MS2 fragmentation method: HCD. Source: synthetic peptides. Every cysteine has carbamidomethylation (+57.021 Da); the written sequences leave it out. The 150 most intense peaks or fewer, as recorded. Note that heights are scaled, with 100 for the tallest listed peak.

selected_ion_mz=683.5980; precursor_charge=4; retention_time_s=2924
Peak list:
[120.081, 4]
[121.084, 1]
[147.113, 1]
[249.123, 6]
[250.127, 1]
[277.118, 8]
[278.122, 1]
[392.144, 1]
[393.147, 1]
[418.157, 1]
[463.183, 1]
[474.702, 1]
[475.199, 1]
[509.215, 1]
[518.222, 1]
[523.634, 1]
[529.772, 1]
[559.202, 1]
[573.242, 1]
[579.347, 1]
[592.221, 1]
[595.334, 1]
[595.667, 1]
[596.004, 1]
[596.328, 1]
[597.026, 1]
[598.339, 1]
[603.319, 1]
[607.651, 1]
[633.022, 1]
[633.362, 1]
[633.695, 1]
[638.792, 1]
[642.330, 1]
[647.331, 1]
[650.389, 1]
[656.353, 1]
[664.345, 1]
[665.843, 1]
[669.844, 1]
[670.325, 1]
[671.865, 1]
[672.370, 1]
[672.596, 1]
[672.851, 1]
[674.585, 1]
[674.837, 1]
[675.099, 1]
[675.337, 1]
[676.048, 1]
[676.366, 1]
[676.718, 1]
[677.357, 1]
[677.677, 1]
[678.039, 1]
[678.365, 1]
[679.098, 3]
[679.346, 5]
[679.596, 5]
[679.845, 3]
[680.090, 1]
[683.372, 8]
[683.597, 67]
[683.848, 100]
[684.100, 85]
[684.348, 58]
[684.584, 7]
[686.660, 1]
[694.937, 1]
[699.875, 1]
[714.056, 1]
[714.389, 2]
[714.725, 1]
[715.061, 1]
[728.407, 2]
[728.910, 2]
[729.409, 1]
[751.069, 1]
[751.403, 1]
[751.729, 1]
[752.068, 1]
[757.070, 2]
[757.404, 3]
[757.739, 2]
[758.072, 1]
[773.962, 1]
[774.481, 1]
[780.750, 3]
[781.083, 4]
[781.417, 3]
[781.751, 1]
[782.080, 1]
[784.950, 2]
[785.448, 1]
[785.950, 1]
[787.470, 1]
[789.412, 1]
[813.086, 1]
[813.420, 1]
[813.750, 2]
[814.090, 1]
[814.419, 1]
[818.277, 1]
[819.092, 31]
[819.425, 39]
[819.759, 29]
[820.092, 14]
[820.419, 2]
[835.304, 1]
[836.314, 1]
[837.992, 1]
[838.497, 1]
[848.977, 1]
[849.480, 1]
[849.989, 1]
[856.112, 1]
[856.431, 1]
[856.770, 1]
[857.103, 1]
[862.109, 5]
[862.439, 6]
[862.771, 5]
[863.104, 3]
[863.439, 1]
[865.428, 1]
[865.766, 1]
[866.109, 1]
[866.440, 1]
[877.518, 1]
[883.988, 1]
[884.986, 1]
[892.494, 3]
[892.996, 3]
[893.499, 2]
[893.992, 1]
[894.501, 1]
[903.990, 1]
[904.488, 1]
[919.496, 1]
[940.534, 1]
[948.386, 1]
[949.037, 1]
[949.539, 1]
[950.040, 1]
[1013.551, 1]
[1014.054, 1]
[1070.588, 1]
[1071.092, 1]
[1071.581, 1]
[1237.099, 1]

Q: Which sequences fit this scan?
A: FEDAENEISQLIFRHNNEITALK
ID confidence: confident, 99%
Close rivals: nothing close

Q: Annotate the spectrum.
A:
- imm. F, 120.08
- imm. F+i, 121.08
- y1, 147.11
- a2, 249.12
- a2+i, 250.13
- b2, 277.12
- b2+i, 278.12
- b3, 392.14
- b3+i, 393.15
- b4, 463.18
- y13³⁺, 523.63
- b5, 592.22
- y15³⁺, 595.33
- y15³⁺+i, 595.67
- y15³⁺+2i, 596.00
- y16³⁺, 633.02
- y16³⁺+i, 633.36
- y16³⁺+2i, 633.70
- y11²⁺, 671.87
- y11²⁺+i, 672.37
- y17³⁺, 676.05
- precursor-H2O⁴⁺, 679.10
- precursor-NH3⁴⁺, 679.35
- precursor-NH3⁴⁺+i, 679.60
- precursor-NH3⁴⁺+2i, 679.85
- precursor⁴⁺, 683.60
- precursor⁴⁺+i, 683.85
- precursor⁴⁺+2i, 684.10
- precursor⁴⁺+3i, 684.35
- b17³⁺, 686.66
- y18³⁺, 714.06
- y18³⁺+i, 714.39
- y18³⁺+2i, 714.73
- y18³⁺+3i, 715.06
- y12²⁺, 728.41
- y12²⁺+i, 728.91
- y12²⁺+2i, 729.41
- y19³⁺, 757.07
- y19³⁺+i, 757.40
- y19³⁺+2i, 757.74
- y19³⁺+3i, 758.07
- y20³⁺, 780.75
- y20³⁺+i, 781.08
- y20³⁺+2i, 781.42
- y20³⁺+3i, 781.75
- y13²⁺, 784.95
- y13²⁺+i, 785.45
- y13²⁺+2i, 785.95
- b7-NH3, 818.28
- y21³⁺, 819.09
- y21³⁺+i, 819.43
- y21³⁺+2i, 819.76
- y21³⁺+3i, 820.09
- b7, 835.30
- b7+i, 836.31
- y14²⁺, 848.98
- y14²⁺+i, 849.48
- y22³⁺, 862.11
- y22³⁺+i, 862.44
- y22³⁺+2i, 862.77
- y22³⁺+3i, 863.10
- y15-NH3²⁺, 883.99
- y15²⁺, 892.49
- y15²⁺+i, 893.00
- y15²⁺+2i, 893.50
- b8, 948.39
- y16²⁺, 949.04
- y16²⁺+i, 949.54
- y16²⁺+2i, 950.04
- y17²⁺, 1013.55
- y17²⁺+i, 1014.05
- y18²⁺, 1070.59
- y18²⁺+i, 1071.09